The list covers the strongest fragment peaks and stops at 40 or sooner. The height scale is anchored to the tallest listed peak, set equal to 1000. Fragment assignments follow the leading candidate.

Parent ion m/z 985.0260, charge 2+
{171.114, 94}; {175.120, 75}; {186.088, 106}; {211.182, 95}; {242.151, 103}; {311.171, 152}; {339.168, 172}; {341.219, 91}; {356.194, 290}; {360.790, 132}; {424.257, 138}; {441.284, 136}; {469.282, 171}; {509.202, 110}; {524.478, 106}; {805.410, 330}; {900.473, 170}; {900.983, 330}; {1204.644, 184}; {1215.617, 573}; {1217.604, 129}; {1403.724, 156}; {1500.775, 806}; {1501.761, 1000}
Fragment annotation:
mz,ion
805.410,y(7)
1215.617,y(11)
1403.724,y(13) +ST
1500.775,y(14) +P
171.114,b(2) +GL
242.151,b(3) +A
356.194,b(4) +N
469.282,b(5) +L
900.473,y(8)-H2O
339.168,b(4)-NH3
441.284,a(5)
186.088,internal-AN
Sequences that fit:
1) GLANLPSTPEALTNINSEK (90%)
Modifications: none | Elemental formula: C84H141N23O31 | Calculated mass: 1968.0164 Da | Mass error: +10.7 ppm | Matched intensity: 55% | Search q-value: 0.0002 | Protein: Type-3 glutamine synthetase (glnA3, Q54WR9) | Organism: Dictyostelium discoideum

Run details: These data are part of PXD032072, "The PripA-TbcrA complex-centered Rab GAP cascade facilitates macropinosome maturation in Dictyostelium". Organism of origin: Dictyostelium discoideum. Proteolysis: trypsin. Instrument: Q Exactive, HCD.